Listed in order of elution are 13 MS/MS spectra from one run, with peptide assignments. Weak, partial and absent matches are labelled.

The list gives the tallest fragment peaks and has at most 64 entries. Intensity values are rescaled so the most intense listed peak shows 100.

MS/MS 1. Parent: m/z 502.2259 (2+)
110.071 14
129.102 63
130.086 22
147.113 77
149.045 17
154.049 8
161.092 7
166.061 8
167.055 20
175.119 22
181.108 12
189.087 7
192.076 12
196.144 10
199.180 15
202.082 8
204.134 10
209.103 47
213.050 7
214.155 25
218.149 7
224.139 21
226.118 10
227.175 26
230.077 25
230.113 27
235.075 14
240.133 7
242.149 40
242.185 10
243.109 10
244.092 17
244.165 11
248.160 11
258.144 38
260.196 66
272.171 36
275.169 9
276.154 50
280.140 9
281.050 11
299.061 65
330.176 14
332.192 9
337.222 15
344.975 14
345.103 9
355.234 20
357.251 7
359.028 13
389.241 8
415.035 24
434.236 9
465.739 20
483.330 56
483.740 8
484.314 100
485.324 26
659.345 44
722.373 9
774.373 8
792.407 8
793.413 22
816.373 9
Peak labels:
175.119 y1 +R
434.236 y4 +TAS
659.345 y6 +PQ
330.176 y6²⁺
774.373 y7 +D
230.077 b2 +ND
345.103 b3 +D
213.050 b2-NH3
202.082 a2
First choice: NDDPQTASR 0.50
Observed mass: 1002.437 Da

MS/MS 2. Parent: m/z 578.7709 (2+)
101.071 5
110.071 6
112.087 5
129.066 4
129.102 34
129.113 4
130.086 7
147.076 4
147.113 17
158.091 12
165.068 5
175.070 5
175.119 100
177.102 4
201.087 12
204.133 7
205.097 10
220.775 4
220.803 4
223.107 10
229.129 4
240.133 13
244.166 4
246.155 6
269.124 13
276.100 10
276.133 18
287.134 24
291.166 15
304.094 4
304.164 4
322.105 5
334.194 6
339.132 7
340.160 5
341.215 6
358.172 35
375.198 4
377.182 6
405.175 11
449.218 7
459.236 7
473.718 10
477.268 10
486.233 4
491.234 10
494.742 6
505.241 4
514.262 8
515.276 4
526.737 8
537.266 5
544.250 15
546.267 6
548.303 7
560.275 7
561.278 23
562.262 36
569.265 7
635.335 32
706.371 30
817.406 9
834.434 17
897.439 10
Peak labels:
147.113 y1 +K
291.166 y3 +GS
477.268 y5 +SV
548.303 y6 +A
635.335 y7 +S
706.371 y8 +A
834.434 y9 +Q
491.234 y10²⁺ +M[Oxidation]
175.070 b2 +SS
322.105 b3 +M[Oxidation]
129.102 y1-H2O
130.086 y1-NH3
817.406 y9-NH3
459.236 y10-CH4SO²⁺
304.094 b3-H2O
147.076 a2
546.267 prec-CH4SO²⁺
569.265 prec-H2O²⁺
269.124 int(QAS-H2O)
287.134 int(QAS)
358.172 int(QASA)
101.071 Q immonium
First choice: SSM[Oxidation]QASASVGSK as its M+1 isotope 0.99
Formula: C44H78N14O20S
Theoretical neutral mass: 1154.5238 Da
Intensity explained: 41%
Bond coverage: 8 of 11
Observed mass: 1155.527 Da (M+1 peak)

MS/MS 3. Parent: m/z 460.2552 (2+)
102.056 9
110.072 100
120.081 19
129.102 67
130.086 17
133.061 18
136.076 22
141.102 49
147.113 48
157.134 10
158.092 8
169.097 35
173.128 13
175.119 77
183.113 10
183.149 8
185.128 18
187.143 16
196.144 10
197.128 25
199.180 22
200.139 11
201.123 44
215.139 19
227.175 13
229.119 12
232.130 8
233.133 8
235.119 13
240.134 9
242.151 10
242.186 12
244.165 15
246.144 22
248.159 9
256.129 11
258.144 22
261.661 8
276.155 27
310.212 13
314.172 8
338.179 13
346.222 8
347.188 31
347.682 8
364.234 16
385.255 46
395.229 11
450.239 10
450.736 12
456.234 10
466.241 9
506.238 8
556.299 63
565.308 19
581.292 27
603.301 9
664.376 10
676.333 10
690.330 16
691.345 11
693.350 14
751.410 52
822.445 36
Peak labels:
175.119 y1 +R
338.179 y2 +Y
466.241 y3 +Q
565.308 y4 +V
664.376 y5 +V
751.410 y6 +S
822.445 y7 +A
169.097 b2 +PA
256.129 b3 +S
158.092 y1-NH3
141.102 a2
240.134 int(ASV-H2O)
258.144 int(ASV)
136.076 Y immonium
First choice: PASVVQYR 0.99
Formula: C41H66N12O12
Theoretical neutral mass: 918.4923 Da
Intensity explained: 28%
Bond coverage: 7 of 7
Observed mass: 918.496 Da

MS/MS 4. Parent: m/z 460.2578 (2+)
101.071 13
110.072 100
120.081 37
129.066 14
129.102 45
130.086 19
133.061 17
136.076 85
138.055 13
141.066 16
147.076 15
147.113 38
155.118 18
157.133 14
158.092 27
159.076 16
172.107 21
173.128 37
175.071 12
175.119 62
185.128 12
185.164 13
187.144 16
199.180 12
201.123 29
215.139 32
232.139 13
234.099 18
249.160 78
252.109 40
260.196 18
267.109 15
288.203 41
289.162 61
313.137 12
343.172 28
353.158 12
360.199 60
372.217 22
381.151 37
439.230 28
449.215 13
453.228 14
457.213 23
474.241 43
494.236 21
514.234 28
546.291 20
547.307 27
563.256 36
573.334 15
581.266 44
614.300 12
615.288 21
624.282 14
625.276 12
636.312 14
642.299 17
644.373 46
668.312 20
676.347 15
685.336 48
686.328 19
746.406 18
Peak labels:
147.113 y1 +K
547.307 y5
159.076 b2 +AS
644.373 b7
129.102 y1-H2O
130.086 y1-NH3
372.217 y7-H2O²⁺
141.066 b2-H2O
First choice: ASTITLGEK 0.60 / KLMEEIR as its M+1 isotope 0.10
Observed mass: 918.501 Da

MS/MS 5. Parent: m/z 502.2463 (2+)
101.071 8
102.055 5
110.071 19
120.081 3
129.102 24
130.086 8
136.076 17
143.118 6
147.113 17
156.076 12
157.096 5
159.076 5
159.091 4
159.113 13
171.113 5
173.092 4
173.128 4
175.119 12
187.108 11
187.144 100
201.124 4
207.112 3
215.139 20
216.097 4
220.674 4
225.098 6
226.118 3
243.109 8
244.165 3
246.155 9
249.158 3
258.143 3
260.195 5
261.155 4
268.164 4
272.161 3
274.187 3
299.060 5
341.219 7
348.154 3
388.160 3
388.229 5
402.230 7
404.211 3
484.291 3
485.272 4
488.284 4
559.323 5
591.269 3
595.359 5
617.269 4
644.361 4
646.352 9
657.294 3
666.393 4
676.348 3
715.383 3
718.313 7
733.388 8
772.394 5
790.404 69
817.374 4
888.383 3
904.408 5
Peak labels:
156.076 y1 +H
243.109 y2 +S
617.269 y5 +NPY
718.313 y6 +T
817.374 y7 +V
904.408 y8 +S
187.108 b2 +VS
225.098 y2-H2O
388.160 y3-H2O
268.164 b3-H2O
159.113 a2
348.154 int(PYS)
110.071 H immonium
136.076 Y immonium
First choice: VSVTNPYSH 0.90
Formula: C44H66N12O15
Theoretical neutral mass: 1002.4771 Da
Intensity explained: 21%
Bond coverage: 6 of 8
Observed mass: 1002.478 Da
Specificity: one end was not made by the enzyme

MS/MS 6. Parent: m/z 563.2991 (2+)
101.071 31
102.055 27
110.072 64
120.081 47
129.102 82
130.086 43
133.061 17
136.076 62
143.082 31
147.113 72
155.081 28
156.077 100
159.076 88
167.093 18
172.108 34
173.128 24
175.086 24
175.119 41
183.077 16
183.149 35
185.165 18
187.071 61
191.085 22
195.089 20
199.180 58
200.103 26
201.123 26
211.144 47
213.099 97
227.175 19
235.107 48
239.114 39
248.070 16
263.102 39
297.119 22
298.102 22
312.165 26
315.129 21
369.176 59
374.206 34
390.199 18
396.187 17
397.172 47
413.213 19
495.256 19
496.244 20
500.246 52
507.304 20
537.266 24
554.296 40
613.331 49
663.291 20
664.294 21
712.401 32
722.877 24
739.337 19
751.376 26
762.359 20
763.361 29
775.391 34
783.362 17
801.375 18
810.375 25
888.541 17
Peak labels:
156.077 y1 +H
213.099 y2 +G
312.165 y3 +V
413.213 y4 +T
500.246 y5 +S
613.331 y6 +I
712.401 y7 +V
200.103 b2 +QA
315.129 b3 +D
195.089 y2-H2O
183.077 b2-NH3
297.119 b3-H2O
298.102 b3-NH3
396.187 b4-H2O
397.172 b4-NH3
495.256 b5-H2O
496.244 b5-NH3
101.071 a1
172.108 a2
554.296 prec-H2O²⁺
110.072 H immonium
First choice: QADVVISTVGH 0.99
Formula: C48H80N14O17
Theoretical neutral mass: 1124.5826 Da
Intensity explained: 35%
Bond coverage: 9 of 10
Observed mass: 1124.584 Da
Specificity: one end was not made by the enzyme

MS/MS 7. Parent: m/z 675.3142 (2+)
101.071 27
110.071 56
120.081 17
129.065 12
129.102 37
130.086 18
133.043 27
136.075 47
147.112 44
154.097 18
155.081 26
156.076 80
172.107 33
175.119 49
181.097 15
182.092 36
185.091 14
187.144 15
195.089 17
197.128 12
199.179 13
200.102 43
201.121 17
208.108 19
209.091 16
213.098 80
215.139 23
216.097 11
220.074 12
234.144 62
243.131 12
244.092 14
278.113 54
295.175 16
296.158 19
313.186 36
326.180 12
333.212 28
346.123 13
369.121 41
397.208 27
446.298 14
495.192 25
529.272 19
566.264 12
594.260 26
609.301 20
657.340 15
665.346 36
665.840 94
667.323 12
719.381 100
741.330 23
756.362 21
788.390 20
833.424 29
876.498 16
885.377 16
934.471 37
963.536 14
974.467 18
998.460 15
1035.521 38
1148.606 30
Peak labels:
156.076 y1 +H
213.098 y2 +G
326.180 y3 +I
609.301 y6 +PDA
756.362 y7 +F
244.092 b2 +NE
495.192 b4 +NH
594.260 b5 +V
741.330 b6 +F
195.089 y2-H2O
974.467 y9-H2O
216.097 a2
566.264 a5
397.208 int(PDAI)
110.071 H immonium
120.081 F immonium
First choice: NENHVFPDAIGH 0.99
Formula: C59H84N18O19
Theoretical neutral mass: 1348.6160 Da
Intensity explained: 25%
Bond coverage: 7 of 11
Observed mass: 1348.614 Da
Specificity: one end was not made by the enzyme

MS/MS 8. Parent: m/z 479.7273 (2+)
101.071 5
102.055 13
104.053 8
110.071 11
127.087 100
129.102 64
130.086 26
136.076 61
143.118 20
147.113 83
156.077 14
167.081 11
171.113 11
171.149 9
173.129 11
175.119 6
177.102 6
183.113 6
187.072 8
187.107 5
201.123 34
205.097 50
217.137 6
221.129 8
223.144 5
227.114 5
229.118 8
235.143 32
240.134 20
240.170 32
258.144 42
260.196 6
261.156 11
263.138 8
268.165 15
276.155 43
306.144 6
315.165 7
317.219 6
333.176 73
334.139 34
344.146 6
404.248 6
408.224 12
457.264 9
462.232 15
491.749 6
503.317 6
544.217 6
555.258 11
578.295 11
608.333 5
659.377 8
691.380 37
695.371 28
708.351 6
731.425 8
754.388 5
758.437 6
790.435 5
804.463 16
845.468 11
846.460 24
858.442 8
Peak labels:
156.077 y1 +H
227.114 y2 +A
544.217 y5 +ADM
171.113 b2 +AV
143.118 a2
104.053 M immonium
110.071 H immonium
First choice: AVMLADMAH 0.45
Observed mass: 957.440 Da

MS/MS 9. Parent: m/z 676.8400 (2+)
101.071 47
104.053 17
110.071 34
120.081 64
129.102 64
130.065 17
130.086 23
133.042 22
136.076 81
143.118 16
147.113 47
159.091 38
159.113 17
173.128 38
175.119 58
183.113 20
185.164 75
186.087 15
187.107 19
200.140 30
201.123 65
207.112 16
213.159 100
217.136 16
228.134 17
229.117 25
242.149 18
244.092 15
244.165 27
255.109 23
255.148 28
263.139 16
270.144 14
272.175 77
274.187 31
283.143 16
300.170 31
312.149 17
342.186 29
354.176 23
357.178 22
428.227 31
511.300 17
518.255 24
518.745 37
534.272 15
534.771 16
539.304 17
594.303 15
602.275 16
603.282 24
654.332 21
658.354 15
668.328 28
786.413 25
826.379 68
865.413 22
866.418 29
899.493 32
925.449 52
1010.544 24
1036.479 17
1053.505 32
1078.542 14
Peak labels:
175.119 y1 +R
539.304 y4 +LNH
654.332 y5 +D
826.379 y7 +GD
925.449 y8 +V
1053.505 y9 +Q
300.170 b2 +WL
428.227 b3 +Q
1036.479 y9-NH3
518.255 y9-H2O²⁺
518.745 y9-NH3²⁺
272.175 a2
668.328 prec-NH3²⁺
101.071 Q immonium
110.071 H immonium
159.091 W immonium
First choice: WLQVGDDLNHR 0.99
Formula: C59H89N19O18
Theoretical neutral mass: 1351.6633 Da
Intensity explained: 31%
Bond coverage: 6 of 10
Observed mass: 1351.665 Da
Specificity: one end was not made by the enzyme

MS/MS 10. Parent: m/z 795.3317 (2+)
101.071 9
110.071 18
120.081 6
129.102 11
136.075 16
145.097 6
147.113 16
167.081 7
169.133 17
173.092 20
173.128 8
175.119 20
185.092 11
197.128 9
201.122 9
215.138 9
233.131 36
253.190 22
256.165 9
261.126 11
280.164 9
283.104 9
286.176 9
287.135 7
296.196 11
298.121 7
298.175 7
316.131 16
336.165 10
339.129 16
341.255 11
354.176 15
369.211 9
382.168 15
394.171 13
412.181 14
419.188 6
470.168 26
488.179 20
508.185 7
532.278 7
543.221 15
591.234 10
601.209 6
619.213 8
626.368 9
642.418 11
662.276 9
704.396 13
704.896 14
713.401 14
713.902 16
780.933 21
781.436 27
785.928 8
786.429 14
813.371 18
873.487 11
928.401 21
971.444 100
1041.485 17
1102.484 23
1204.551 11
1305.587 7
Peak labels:
147.113 y1 +K
971.444 y9
1102.484 y10 +M
488.179 b5
619.213 b6 +M
129.102 y1-H2O
339.129 b4-H2O
470.168 b5-H2O
601.209 b6-H2O
298.121 int(PSM-H2O)
316.131 int(PSM)
136.075 Y immonium
First choice: N[Deamidated]GPSMMPGGSYEAYK 0.60
Observed mass: 1588.649 Da

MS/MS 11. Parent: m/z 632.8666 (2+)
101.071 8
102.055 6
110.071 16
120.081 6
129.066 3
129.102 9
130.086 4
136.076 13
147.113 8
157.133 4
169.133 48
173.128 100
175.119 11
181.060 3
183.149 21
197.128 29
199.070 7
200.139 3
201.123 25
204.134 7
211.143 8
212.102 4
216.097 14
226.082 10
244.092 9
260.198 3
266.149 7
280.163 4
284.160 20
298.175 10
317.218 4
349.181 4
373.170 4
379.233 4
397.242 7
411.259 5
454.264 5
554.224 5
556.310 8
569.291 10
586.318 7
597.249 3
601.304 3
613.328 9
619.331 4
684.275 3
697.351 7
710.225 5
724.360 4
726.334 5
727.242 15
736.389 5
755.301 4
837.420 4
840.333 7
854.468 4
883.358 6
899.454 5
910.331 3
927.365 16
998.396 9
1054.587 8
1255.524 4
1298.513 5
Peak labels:
147.113 y1 +K
204.134 y2 +G
556.310 y6
613.328 y7 +G
854.468 y9 +IQ
1054.587 y11 +SL
211.143 b2 +PI
298.175 b3 +S
411.259 b4 +L
129.102 y1-H2O
130.086 y1-NH3
724.360 y8-NH3
280.163 b3-H2O
183.149 a2
101.071 Q immonium
First choice: PISLIQGPPGTGK 0.99
Formula: C57H97N15O17
Theoretical neutral mass: 1263.7187 Da
Intensity explained: 19%
Bond coverage: 7 of 12
Observed mass: 1263.719 Da

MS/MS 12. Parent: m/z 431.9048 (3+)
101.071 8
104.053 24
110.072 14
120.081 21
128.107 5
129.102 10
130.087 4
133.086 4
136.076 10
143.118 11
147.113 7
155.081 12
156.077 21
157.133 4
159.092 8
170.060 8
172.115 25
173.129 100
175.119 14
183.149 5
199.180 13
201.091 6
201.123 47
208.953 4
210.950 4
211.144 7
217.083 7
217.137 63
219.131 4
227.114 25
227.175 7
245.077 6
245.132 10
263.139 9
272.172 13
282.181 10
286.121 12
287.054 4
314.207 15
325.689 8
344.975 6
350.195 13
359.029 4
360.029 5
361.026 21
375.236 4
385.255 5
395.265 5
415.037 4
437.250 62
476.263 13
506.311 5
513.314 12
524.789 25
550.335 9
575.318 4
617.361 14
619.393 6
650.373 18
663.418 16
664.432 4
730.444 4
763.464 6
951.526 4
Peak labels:
175.119 y1 +R
272.172 y2 +P
385.255 y3 +I
513.314 y4 +Q
650.373 y5 +H
325.689 y5²⁺
763.464 y6 +L
951.526 y8 +GM
476.263 y8²⁺
524.789 y9²⁺ +P
350.195 y9³⁺
245.132 b2 +ML
217.137 a2
286.121 int(PGM)
101.071 Q immonium
104.053 M immonium
110.072 H immonium
First choice: MLPGMLHQIPR as its M+1 isotope 0.99
Formula: C57H97N17O13S2
Theoretical neutral mass: 1291.6893 Da
Intensity explained: 31%
Bond coverage: 8 of 10
Observed mass: 1292.693 Da (M+1 peak)

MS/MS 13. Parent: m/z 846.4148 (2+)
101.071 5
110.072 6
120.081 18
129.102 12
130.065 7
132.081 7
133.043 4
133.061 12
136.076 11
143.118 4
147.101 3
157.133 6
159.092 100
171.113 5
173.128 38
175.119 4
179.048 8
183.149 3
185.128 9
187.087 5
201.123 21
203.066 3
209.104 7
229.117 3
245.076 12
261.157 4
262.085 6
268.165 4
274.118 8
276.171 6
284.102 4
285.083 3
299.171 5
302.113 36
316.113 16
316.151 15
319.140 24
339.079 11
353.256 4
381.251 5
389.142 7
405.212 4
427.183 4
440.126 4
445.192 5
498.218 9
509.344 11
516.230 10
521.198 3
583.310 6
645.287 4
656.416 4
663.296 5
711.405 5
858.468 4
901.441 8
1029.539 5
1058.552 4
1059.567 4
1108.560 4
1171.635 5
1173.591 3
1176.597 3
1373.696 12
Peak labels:
133.061 y1 +N
319.140 y2 +W
521.198 y4 +SD
901.441 y8
1029.539 y9 +K
1176.597 y10 +F
201.123 b2 +SL
316.151 b3 +D
445.192 b4 +E
516.230 b5 +A
663.296 b6 +F
1058.552 b10
1171.635 b11 +I
1373.696 b13 +SD
302.113 y2-NH3
427.183 b4-H2O
498.218 b5-H2O
645.287 b6-H2O
173.128 a2
143.118 int(LG-CO)
171.113 int(LG)
203.066 int(SD)
229.117 int(LD)
245.076 int(DE)
268.165 int(PLG)
276.171 int(FK)
316.113 int(DEA)
381.251 int(PLGI)
583.310 int(PLGISD)
120.081 F immonium
159.092 W immonium
First choice: SLDEAFKPLGISDWN 0.99
Formula: C77H114N18O25
Theoretical neutral mass: 1690.8203 Da
Intensity explained: 68%
Bond coverage: 10 of 14
Observed mass: 1690.815 Da
Specificity: one end was not made by the enzyme

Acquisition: The sample derives from Arabidopsis thaliana. Experimental condition: material: anthers; time: flower stage 12-15; genotype: wild type; extract: anti-FLAG immunoprecipitation. Digestion enzyme: trypsin. Acquisition: HCD on LTQ.